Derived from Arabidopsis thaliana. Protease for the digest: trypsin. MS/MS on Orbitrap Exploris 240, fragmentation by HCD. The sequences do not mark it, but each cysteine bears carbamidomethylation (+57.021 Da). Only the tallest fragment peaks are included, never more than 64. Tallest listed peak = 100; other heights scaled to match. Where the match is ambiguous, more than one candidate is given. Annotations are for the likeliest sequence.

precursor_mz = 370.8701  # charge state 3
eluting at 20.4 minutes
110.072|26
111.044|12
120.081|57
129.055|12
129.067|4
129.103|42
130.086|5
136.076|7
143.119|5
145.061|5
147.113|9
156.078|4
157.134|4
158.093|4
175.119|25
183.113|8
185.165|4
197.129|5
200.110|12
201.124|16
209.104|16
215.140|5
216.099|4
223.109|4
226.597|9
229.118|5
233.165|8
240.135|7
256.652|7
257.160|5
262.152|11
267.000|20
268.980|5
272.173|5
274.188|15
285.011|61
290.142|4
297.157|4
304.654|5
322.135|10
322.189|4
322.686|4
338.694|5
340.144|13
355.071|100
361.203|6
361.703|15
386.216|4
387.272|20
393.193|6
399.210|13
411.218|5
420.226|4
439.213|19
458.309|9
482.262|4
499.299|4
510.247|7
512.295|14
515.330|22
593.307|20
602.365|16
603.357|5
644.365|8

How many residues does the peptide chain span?
Its length is 9 residues.

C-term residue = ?
That is arginine (R).

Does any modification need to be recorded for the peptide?
Modifications to report: none.

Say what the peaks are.
175.119 y1 +R, 593.307 y5, 297.157 y5^2, 361.203 y6^2 +K, 482.262 y8^2 +LE, 158.093 y1-NH3, 233.165 a2, 120.081 imm(F), 136.076 imm(Y)

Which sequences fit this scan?
1. FLEKPYTGR, 0.98

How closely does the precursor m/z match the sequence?
The calculated m/z comes out at 370.8696, for an error of +1.4 ppm.

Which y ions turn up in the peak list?
y1, y5, y6 and y8.

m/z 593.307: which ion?
What appears at m/z 593.307 is y5, namely the last 5 residues (PYTGR), charge 1+.

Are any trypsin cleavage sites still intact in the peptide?
Count: 0.